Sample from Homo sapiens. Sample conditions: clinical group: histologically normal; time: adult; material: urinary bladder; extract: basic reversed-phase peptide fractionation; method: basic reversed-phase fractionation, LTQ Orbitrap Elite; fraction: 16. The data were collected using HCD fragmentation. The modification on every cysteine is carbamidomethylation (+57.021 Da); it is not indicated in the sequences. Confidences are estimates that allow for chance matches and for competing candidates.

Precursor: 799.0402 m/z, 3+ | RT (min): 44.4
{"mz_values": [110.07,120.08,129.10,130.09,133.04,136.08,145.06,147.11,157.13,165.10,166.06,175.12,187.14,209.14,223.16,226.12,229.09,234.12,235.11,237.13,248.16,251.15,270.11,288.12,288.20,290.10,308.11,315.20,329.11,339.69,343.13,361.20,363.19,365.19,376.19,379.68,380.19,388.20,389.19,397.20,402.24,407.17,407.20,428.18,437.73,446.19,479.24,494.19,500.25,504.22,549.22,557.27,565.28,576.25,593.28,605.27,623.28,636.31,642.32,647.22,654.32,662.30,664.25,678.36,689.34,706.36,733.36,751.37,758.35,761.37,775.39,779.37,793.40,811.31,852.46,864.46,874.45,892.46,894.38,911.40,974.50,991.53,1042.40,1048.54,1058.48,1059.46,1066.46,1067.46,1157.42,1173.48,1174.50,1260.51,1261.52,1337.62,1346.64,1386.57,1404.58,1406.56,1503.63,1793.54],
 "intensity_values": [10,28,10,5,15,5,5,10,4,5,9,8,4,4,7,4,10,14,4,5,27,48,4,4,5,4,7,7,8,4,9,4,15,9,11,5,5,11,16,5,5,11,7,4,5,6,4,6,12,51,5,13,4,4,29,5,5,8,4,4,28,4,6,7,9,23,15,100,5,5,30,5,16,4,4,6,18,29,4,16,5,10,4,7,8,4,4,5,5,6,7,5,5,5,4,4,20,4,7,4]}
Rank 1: LHNNNISVVGSSDFCPPGHN[+0.9840]TK
ID confidence: secure
Other contenders: none found
PTMs: deamidation on N20 | Formula: C101H155N31O35S | Calculated mass: 2394.1023 Da | Mass error: -1.5 ppm | Matched intensity: 74% | Protein's organism: Homo sapiens | Residues whose order the peaks leave open: L1-H2, S11-D13
Assignments: 110.07 (imm H); 120.08 (imm F); 129.10 (y1-H2O); 130.09 (y1-NH3); 133.04 (imm C(cam)); 145.06 (int. GS); 147.11 (y1); 223.16 (a2); 229.09 (int. NN); 248.16 (y2); 251.15 (b2); 290.10 (int. SSD); 308.11 (int. FC); 343.13 (int. NNN); 363.19 (y3); 365.19 (b3); 376.19 (y7 2+); 388.20 (b7-H2O 2+); 389.19 (int. PPGH); 397.20 (b7 2+); 407.17 (int. PGHN[+0.9840]); 437.73 (b8-H2O 2+); 479.24 (b4); 500.25 (y4); 504.22 (int. PPGHN[+0.9840]); 557.27 (y5); 565.28 (a5); 576.25 (b5-NH3); 593.28 (b5); 605.27 (int. PPGHN[+0.9840]T); 636.31 (y6-H2O); 654.32 (y6); 678.36 (a6); 689.34 (b6-NH3); 706.36 (b6); 733.36 (y7-H2O); 751.37 (y7); 775.39 (b7-H2O); 793.40 (b7); 874.45 (b8-H2O); 892.46 (b8); 894.38 (y8-NH3); 911.40 (y8); 974.50 (b9-NH3); 991.53 (b9); 1048.54 (b10); 1058.48 (y9); 1386.57 (y13-H2O); 1404.58 (y13)